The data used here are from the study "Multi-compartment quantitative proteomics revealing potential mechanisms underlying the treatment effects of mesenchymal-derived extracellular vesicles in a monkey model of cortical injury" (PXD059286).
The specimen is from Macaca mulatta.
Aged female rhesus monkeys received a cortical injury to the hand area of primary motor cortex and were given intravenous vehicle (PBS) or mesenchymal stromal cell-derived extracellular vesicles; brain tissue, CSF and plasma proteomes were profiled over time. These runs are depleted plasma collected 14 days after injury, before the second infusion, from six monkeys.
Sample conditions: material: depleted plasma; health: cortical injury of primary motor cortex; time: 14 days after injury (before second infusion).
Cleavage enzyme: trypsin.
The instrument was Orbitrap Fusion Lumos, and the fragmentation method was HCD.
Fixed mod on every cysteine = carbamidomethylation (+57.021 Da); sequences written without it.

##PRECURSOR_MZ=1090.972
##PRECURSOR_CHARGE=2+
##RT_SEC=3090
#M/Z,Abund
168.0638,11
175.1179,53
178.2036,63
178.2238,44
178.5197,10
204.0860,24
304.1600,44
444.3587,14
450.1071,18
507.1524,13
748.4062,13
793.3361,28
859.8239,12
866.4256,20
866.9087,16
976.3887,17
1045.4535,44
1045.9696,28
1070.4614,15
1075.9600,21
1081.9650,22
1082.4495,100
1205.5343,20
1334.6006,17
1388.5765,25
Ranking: {"CCEAGLRESPVELSCEER": "highly likely"}
Mods: only the fixed ones
Chemical formula: C85H141N27O34S3
Calculated monoisotopic mass: 2179.9296 Da
Explained intensity: 53%
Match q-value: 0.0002
Protein's organism: Macaca mulatta
Measured neutral mass: 2179.929 Da
Annotation: 175.1179: y1, 304.1600: y2, 793.3361: y6, 1205.5343: y10, 1334.6006: y11, 866.4256: y15^2, 450.1071: b3, 976.3887: b8, 1388.5765: b12, 1081.9650: parent-H2O^2, 1082.4495: parent-NH3^2